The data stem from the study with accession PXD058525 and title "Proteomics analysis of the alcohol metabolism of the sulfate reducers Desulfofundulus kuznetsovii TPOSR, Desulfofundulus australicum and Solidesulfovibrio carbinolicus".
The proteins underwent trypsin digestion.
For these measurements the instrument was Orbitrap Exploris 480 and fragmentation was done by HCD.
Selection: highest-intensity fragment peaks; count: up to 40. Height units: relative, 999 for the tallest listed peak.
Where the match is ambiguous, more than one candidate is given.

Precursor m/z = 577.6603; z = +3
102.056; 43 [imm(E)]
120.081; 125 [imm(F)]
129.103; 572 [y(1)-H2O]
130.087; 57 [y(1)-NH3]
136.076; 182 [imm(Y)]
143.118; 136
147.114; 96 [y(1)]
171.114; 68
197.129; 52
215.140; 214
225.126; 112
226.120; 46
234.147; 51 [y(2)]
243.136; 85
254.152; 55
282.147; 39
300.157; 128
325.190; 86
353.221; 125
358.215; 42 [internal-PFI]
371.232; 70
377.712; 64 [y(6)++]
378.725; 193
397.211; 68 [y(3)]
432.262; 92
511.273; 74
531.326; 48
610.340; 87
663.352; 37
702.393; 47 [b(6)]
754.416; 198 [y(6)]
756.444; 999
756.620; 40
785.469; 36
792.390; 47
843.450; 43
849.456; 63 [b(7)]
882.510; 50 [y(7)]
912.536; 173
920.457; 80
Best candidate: KM(ox)ALELFKPFIYSK, probability 90%
Modifications: oxidation on M2
Calculated mass: 1729.9477 Da
Precursor error: +6.6 ppm
Intensity explained: 34%
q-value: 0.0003
Neutral mass: 1729.959 Da
Residues whose order the peaks leave open: K1-L6, P9-I11
Probably co-isolated: ELGVPQVWVK (2+), giving b(2) 243.136, b(3) 300.157, y(3) 432.262, y(6) 756.444, y(8) 912.536